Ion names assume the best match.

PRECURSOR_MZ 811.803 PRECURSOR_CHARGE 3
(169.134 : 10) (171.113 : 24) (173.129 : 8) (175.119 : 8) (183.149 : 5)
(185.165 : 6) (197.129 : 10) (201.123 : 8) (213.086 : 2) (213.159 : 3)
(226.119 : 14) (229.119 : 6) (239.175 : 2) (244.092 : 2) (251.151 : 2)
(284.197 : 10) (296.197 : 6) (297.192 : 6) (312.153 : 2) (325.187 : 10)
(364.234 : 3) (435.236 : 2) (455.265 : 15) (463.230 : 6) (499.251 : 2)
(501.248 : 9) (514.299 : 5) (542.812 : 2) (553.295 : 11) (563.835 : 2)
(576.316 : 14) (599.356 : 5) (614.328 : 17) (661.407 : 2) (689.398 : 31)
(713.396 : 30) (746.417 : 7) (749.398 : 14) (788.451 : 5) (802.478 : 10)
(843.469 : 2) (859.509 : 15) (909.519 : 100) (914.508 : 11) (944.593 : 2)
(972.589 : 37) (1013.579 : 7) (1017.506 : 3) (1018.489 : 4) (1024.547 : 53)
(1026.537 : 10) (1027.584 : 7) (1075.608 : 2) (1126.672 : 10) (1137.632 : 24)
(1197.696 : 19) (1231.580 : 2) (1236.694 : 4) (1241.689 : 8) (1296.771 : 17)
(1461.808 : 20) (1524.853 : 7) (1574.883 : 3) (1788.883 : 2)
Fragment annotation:
y1	175.119
y3	501.248
y4	614.328
y5	713.396
y7	909.519
y7 2+	455.265
y8	1024.547
y9	1137.632
y10	1236.694
y13	1461.808
y14	1574.883
y19 2+	1075.608
b2	171.113
b3	284.197
b7	746.417
b8	859.509
b9	972.589
b11	1126.672
b11 2+	563.835
b12	1197.696
b12 2+	599.356
b13	1296.771
b15	1524.853
b16-H2O 2+	802.478
a9	944.593
internal-PV-CO	169.134
internal-VL-CO	185.165
internal-PV	197.129
internal-DI-CO	201.123
internal-PD	213.086
internal-VL	213.159
internal-PGA	226.119
internal-DI	229.119
internal-IH	251.151
internal-PVV	296.197
internal-DPV	312.153
internal-PGAV	325.187
internal-IHL	364.234
internal-PDIH	463.230
internal-PGAVID	553.295
internal-PDIHL	576.316
internal-PDIHLL	689.398
Candidates, best first:
- AVLPDIHLLPGAVIDPVVIYYR - 0.99
Modified residues: none
Matched intensity: 84%
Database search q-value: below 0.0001
Protein match: Uncharacterized protein (Pden_3683, A1B8A6)
Position in protein: 99-120
Species: Paracoccus denitrificans
Observed mass: 2432.387 Da
Order not shown by the fragments: A1-V2, P4-H7, P10-G11, P16-V17

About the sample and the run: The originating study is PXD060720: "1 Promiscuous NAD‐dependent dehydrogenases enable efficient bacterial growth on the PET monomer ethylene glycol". Sample: Paracoccus denitrificans SD1. Sample details: material: cells. The sample was digested using trypsin. Run on Orbitrap Exploris 480, fragmented with HCD.